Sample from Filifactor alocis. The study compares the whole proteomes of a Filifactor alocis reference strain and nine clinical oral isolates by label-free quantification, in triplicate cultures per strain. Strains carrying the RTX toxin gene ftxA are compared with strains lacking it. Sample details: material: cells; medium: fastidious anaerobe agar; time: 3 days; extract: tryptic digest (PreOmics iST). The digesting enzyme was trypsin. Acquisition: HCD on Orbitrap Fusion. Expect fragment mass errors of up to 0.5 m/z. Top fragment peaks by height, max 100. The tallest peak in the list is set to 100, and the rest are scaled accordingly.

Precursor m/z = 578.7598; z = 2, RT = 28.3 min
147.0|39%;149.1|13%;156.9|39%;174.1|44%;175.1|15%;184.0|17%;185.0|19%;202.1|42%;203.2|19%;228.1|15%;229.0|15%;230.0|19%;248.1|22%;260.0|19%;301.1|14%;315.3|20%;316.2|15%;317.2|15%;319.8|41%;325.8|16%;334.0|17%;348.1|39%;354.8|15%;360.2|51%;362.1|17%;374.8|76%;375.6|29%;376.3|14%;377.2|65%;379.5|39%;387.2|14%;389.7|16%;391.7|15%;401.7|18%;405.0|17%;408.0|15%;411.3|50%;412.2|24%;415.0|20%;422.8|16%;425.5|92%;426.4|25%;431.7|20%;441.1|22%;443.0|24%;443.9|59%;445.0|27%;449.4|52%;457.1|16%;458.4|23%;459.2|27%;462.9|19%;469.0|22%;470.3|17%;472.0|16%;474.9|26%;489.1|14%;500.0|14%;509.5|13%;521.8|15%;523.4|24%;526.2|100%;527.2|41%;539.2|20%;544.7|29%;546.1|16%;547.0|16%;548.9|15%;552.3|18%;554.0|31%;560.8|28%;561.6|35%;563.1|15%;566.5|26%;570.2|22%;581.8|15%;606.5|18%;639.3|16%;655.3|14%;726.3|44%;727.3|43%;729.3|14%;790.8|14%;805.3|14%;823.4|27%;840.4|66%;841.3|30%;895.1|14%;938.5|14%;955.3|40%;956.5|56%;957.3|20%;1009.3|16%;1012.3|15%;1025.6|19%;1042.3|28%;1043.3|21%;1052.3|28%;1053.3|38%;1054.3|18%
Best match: NSDNSIDYTK (firm)
PTMs: none
Calculated monoisotopic mass: 1155.5044 Da
Precursor mass error: +0.6 ppm
Matched intensity: 24%
Cleavages seen: 9 of 9
Fragment matches: 147.0 is y1 +K | 248.1 is y2 +T | 411.3 is y3 +Y | 526.2 is y4 +D | 639.3 is y5 +I | 726.3 is y6 +S | 840.4 is y7 +N | 955.3 is y8 +D | 521.8 is y9^2 +S | 202.1 is b2 +NS | 317.2 is b3 +D | 823.4 is y7-NH3 | 184.0 is b2-H2O | 185.0 is b2-NH3 | 729.3 is b7-NH3 | 174.1 is a2 | 527.2 is y4 13C | 841.3 is y7 13C